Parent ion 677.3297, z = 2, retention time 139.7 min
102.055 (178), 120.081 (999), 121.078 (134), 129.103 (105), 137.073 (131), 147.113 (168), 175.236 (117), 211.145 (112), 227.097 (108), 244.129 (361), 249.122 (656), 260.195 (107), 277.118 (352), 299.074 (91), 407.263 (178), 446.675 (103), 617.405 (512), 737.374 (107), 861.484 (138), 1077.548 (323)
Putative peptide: FESEEDPLFLK (99%)
PTMs: none; Calculated mass: 1352.6500 Da; Precursor mass error: -3.8 ppm; Bonds covered: 6 of 10; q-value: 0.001
Fragment annotation: immonium F (120.081), a2 (249.122), y5 (617.405), b2 (277.118), y9 (1077.548), y3 (407.263), immonium E (102.055), y1 (147.113), y7 (861.484), internal PL (211.145), y2 (260.195), y1-H2O (129.103)

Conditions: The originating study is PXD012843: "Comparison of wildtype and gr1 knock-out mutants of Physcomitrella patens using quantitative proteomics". Organism: Physcomitrium patens. The sample: material: protonema; treatment: low light; mixed genotypes: wild type background (plastid roGFP2 sensor line) and gr1 knockout. Protein cleavage by trypsin. Mass spectrometer: Q Exactive. Fragmentation method: HCD.